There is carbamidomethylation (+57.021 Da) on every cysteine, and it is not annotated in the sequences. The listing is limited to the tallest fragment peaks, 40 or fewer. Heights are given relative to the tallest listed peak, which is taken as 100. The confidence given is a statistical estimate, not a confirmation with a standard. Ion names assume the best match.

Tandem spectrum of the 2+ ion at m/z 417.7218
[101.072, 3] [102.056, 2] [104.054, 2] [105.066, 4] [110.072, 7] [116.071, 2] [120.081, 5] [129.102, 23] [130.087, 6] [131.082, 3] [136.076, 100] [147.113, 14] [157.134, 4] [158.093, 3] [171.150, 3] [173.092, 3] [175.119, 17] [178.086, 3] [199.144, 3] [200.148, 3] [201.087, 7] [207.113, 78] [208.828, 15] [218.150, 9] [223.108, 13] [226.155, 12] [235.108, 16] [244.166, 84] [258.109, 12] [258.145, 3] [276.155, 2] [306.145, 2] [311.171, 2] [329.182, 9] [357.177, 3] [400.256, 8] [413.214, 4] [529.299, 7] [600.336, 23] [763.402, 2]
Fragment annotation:
| m/z | ion |
|---|---|
| 147.113 | y1 |
| 244.166 | y2 |
| 400.256 | y4 |
| 529.299 | y5 |
| 600.336 | y6 |
| 763.402 | y7 |
| 235.108 | b2 |
| 306.145 | b3 |
| 129.102 | y1-H2O |
| 130.087 | y1-NH3 |
| 226.155 | y2-H2O |
| 207.113 | a2 |
| 173.092 | int AE-CO |
| 201.087 | int AE |
| 258.109 | int AEG |
| 357.177 | int AEGV |
| 102.056 | immonium E |
| 136.076 | immonium Y |
ID: AYAEGVPK 99%
Mods: none
Formula: C38H59N9O12
Monoisotopic mass: 833.4283 Da
Matched intensity: 78%
Neutral mass: 833.429 Da

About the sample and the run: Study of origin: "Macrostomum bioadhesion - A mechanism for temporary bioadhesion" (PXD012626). Biological source: Macrostomum lignano. Sample conditions: strain: DV1; material: tail tissue; extract: deglycosylated. Digested with trypsin. Instrument: Q Exactive; fragmentation: HCD.